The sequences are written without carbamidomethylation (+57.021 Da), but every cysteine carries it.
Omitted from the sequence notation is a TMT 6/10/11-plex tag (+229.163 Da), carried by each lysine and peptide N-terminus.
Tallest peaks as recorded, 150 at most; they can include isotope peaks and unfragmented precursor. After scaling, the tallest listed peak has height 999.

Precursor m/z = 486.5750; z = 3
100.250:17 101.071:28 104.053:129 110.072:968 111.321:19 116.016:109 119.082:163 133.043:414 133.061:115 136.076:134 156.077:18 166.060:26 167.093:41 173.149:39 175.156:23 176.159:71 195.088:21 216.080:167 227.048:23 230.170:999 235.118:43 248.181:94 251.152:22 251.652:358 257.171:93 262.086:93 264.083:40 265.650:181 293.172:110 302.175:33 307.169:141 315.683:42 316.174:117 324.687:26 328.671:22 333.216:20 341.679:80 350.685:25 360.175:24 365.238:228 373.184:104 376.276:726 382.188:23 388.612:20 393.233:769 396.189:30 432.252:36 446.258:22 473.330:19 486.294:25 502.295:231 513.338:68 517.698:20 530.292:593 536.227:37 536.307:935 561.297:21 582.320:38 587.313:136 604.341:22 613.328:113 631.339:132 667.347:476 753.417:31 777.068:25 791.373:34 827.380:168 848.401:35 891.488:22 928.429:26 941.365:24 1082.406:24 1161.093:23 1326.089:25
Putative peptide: YHTCMCK - 99%
PTMs: only the fixed ones; Chemical formula: C56[13C]8H102N14[15N]2O16S3; Precursor error: +0.1 ppm; Explained intensity: 74%; Bonds covered: 6 of 6; Protein match: Serine/threonine-protein kinase NLK (NLK, Q9UBE8); Protein positions: 434-440; Protein's organism: Homo sapiens; Observed mass: 1456.703 Da
Fragment matches:
376.276: y1 +K
536.307: y2 +C
667.347: y3 +M
827.380: y4 +C
928.429: y5 +T
393.233: b1 +Y
530.292: b2 +H
265.650: b2 2+
631.339: b3 +T
316.174: b3 2+
791.373: b4 +C
396.189: b4 2+
613.328: b3-H2O
307.169: b3-H2O 2+
365.238: a1
502.295: a2
262.086: internal TC
104.053: immonium M
110.072: immonium H
133.043: immonium C(cam)
136.076: immonium Y
230.170: intact tag

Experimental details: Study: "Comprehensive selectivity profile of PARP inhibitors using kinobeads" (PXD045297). Source species: Homo sapiens. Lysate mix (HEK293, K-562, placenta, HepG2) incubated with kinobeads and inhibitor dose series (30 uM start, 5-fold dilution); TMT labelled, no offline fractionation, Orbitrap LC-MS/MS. Experimental condition: material: lysate mix of HEK293, K-562, HepG2 cells and placenta; method: kinobeads pull-down, TMT labelled. The peptides result from digestion with trypsin.